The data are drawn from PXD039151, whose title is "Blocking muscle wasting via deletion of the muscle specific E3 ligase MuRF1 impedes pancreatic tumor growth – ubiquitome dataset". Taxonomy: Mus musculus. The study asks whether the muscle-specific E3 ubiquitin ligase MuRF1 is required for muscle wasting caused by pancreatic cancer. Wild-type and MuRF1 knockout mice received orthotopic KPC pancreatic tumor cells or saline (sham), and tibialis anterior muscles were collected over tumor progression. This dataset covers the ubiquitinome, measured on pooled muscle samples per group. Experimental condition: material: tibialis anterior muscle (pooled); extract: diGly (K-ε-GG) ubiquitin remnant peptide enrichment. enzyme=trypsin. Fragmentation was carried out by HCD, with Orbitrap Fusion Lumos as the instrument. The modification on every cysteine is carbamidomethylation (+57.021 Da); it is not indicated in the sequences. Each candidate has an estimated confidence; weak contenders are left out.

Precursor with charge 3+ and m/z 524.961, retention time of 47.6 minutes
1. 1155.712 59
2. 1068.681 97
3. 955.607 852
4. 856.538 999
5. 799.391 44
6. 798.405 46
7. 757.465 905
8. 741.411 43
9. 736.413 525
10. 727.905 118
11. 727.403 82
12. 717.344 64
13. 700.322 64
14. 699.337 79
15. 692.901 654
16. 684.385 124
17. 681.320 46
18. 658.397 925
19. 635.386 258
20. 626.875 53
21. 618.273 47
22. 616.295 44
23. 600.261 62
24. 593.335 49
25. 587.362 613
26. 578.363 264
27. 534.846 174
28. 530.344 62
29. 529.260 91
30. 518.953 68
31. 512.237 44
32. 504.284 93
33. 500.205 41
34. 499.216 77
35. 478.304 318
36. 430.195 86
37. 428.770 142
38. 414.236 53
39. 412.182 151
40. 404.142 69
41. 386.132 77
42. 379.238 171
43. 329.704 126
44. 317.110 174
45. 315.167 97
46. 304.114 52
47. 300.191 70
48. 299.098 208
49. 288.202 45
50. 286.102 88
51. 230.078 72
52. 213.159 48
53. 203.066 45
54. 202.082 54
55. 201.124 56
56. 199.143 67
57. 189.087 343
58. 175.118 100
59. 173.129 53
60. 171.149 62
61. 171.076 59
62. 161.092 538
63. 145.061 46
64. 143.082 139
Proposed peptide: TSDNSIVVVAGNKLR 99%
Modifications: none
Theoretical neutral mass: 1571.8631 Da
Precursor neutral mass: 1571.861 Da
Matched peaks: 175.118 (y1); 288.202 (y2); 530.344 (y4); 587.362 (y5); 658.397 (y6); 329.704 (y6 2+); 757.465 (y7); 379.238 (y7 2+); 856.538 (y8); 428.770 (y8 2+); 955.607 (y9); 478.304 (y9 2+); 1068.681 (y10); 534.846 (y10 2+); 1155.712 (y11); 578.363 (y11 2+); 635.386 (y12 2+); 692.901 (y13 2+); 736.413 (y14 2+); 189.087 (b2); 304.114 (b3); 618.273 (b6); 717.344 (b7); 626.875 (y12-NH3 2+); 684.385 (y13-NH3 2+); 727.403 (y14-H2O 2+); 727.905 (y14-NH3 2+); 171.076 (b2-H2O); 286.102 (b3-H2O); 600.261 (b6-H2O); 699.337 (b7-H2O); 700.322 (b7-NH3); 798.405 (b8-H2O); 799.391 (b8-NH3); 161.092 (a2); 518.953 (p-H2O 3+); 171.149 (int. VV-CO); 173.129 (int. SI-CO); 199.143 (int. VV); 201.124 (int. SI); 202.082 (int. NS); 203.066 (int. SD); 213.159 (int. IV); 230.078 (int. DN); 299.098 (int. SDN-H2O); 300.191 (int. SIV); 315.167 (int. NSI); 317.110 (int. SDN); 404.142 (int. SDNS); 414.236 (int. NSIV); 430.195 (int. DNSI)